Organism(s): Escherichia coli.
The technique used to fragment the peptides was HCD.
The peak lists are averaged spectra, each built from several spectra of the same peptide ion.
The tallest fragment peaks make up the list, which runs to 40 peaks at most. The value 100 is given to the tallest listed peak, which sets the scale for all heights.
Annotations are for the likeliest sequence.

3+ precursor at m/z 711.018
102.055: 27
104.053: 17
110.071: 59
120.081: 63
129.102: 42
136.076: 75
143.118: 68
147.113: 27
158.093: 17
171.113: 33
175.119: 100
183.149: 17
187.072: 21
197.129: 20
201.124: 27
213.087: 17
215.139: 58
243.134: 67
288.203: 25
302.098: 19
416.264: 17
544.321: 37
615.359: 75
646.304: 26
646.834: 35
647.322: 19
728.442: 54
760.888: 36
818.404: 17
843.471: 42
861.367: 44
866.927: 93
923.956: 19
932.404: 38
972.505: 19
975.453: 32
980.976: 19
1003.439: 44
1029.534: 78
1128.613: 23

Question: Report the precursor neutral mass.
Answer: Result 2130.032 Da; calc: (m/z − 1.00728) × 3.

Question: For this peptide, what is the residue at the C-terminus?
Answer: R = arginine.

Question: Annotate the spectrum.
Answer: 175.119 is y1, 288.203 is y2, 416.264 is y3, 544.321 is y4, 615.359 is y5, 728.442 is y6, 843.471 is y7, 972.505 is y8, 1029.534 is y9, 1128.613 is y10, 760.888 is y14++, 818.404 is y15++, 866.927 is y16++, 923.956 is y17++, 980.976 is y18++, 171.113 is b2, 861.367 is b8, 932.404 is b9, 1003.439 is b10, 158.093 is y1-NH3, 143.118 is a2, 975.453 is a10, 187.072 is GE internal, 213.087 is PD internal, 302.098 is GED internal, 102.055 is E immonium

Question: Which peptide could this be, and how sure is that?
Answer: GLNNPDLDAAVGEDLAQQLR, carrying a sodium ion in place of a proton (+21.982 Da) at an undetermined site 99%

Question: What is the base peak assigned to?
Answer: The peak at m/z 175.119 is the ion y1, which here means the last residue (R), charge 1+.

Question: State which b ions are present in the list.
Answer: b2, b8, b9 and b10.

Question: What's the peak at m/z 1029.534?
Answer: Ion y9 is the peak at m/z 1029.534: the last 9 residues (GEDLAQQLR), charge 1+.